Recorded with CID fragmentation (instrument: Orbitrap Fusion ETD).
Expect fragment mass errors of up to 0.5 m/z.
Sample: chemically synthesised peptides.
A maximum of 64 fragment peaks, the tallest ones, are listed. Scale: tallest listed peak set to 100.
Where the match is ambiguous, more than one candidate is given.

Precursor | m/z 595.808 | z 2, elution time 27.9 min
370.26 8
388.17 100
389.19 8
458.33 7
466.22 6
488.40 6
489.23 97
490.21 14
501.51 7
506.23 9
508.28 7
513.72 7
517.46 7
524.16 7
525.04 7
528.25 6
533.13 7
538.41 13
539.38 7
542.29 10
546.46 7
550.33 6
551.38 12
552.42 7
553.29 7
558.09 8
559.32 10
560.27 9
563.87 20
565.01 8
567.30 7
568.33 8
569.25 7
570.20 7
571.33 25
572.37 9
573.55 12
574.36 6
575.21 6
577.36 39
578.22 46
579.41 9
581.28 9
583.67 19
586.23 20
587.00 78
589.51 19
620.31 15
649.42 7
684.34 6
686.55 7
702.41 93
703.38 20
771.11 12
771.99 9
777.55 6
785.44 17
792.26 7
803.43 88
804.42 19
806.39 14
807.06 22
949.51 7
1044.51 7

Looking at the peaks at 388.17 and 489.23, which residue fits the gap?
For a gap of 101.06, the match is threonine (T), with residue mass 101.05.

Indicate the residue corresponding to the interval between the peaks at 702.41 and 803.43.
Gap of 101.02 observed, consistent with residue mass 101.05 for threonine (T).

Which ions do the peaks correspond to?
388.17 (y5) | 489.23 (y6 +T) | 620.31 (y7 +M) | 949.51 (y10 +ESL) | 458.33 (b4) | 571.33 (b5 +L) | 702.41 (b6 +M) | 803.43 (b7 +T) | 1044.51 (b10 +PGS) | 551.38 (b11^2 +G) | 553.29 (b5-18) | 684.34 (b6-18) | 785.44 (b7-18) | 587.00 (parent-18^2) | 389.19 (y5 13C) | 490.21 (y6 13C) | 572.37 (b5 13C) | 703.38 (b6 13C) | 804.42 (b7 13C)

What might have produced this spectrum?
- LKESLMTPGSGA (secure, 99%)

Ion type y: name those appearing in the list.
y5, y6, y7 and y10.

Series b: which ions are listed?
b4, b5, b6, b7, b10 and b11.

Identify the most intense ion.
The peak at m/z 388.17 is assigned to y5, which represents the last 5 residues (PGSGA), charge 1+.

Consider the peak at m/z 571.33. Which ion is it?
The ion b5 accounts for m/z 571.33: the first 5 residues (LKESL), charge 1+.